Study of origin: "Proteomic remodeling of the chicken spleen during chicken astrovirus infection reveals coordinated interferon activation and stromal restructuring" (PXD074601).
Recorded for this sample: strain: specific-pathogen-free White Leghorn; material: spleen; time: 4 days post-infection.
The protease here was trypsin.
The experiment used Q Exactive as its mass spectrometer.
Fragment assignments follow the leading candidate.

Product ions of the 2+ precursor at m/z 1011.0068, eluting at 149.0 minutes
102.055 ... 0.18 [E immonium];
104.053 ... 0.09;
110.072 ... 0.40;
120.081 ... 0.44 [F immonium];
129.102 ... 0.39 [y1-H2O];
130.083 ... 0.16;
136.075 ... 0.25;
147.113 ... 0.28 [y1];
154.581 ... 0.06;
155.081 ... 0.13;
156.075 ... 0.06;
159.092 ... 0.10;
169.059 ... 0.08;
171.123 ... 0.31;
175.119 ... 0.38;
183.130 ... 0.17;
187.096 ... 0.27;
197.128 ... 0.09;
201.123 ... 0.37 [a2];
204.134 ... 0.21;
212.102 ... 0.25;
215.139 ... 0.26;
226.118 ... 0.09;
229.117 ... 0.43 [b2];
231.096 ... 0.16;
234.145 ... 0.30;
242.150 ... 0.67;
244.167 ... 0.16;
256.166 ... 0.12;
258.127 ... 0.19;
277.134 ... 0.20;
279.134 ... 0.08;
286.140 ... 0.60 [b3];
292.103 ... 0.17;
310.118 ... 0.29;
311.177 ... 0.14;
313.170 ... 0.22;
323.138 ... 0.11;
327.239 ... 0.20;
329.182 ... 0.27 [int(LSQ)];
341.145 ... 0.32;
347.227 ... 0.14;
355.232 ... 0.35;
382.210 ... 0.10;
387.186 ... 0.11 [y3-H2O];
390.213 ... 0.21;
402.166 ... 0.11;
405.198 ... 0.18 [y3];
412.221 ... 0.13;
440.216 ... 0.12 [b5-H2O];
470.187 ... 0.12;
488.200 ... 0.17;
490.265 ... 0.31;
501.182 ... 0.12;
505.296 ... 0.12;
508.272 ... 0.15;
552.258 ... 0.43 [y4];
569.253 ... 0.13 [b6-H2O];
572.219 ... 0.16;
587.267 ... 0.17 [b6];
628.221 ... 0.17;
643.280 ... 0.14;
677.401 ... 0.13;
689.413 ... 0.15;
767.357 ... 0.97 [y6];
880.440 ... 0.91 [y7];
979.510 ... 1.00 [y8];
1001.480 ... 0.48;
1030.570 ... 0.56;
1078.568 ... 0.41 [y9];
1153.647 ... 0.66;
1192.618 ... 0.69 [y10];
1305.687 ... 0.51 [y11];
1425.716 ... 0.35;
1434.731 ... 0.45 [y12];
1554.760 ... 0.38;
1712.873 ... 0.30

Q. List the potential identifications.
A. VEGATEELNVVLSQFEEK
Confidence: 0.99

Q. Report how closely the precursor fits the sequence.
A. Computed m/z 1011.0073, giving -0.5 ppm error.

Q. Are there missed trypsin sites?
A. No missed cleavages.